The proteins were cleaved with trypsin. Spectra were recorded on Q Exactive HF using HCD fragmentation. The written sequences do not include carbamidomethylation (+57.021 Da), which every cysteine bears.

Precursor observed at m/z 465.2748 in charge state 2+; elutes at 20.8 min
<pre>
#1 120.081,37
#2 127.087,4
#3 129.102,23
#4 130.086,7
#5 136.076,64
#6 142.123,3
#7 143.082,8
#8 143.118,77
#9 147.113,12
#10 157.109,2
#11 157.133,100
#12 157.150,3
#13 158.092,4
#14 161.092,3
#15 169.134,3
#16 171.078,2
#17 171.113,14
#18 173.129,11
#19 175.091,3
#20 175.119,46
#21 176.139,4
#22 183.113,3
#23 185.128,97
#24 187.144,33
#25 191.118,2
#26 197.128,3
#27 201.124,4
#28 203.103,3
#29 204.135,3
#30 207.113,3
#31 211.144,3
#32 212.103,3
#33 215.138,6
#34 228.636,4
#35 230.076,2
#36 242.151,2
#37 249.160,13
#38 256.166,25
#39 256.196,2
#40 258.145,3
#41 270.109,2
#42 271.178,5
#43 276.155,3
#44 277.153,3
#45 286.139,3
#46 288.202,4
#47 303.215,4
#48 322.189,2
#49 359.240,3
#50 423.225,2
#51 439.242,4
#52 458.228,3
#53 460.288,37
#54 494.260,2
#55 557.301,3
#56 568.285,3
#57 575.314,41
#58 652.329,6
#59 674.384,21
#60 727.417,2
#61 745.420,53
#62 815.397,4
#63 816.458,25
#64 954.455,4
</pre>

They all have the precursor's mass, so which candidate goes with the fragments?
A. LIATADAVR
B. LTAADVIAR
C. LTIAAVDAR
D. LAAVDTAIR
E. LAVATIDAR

Which one? D, LAAVDTAIR.

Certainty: 99%
Ion assignments:
175.119 y1
288.202 y2
359.240 y3
460.288 y4
575.314 y5
674.384 y6
745.420 y7
816.458 y8
185.128 b2
256.166 b3
157.109 y1-H2O
158.092 y1-NH3
271.178 y2-NH3
557.301 y5-H2O
727.417 y7-H2O
157.133 a2
143.082 internal AA
143.118 internal AV-CO
171.113 internal AV
242.151 internal AAV
286.139 internal AVD
Likely co-fragmented peptide: IYGTAFEK (2+, m/z 464.74): y1 147.113, y2 276.155, b2 277.153, y3 423.225, y4 494.260, y6 652.329, y7 815.397